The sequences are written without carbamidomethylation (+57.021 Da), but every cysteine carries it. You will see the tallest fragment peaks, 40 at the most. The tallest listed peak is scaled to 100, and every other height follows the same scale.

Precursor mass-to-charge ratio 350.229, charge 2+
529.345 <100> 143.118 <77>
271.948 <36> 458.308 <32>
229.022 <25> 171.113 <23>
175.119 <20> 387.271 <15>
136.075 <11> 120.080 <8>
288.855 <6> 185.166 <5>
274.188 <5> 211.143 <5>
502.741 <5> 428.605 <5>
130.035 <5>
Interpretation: GLAALVR
Probability: 0.99
Elemental formula: C31H58N10O8
Intensity explained: 71%
Bond coverage: 5 of 6
Source protein: 4'-phosphopantetheine phosphatase (PANK4, Q9NVE7)
Protein positions: 708-714
Assigned peaks: 175.119 y1; 274.188 y2; 387.271 y3; 458.308 y4; 529.345 y5; 171.113 b2; 143.118 a2

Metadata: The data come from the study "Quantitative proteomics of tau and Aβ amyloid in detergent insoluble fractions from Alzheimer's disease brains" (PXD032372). The sample comes from Homo sapiens. Protein cleavage by trypsin. Setup: Orbitrap Eclipse, HCD.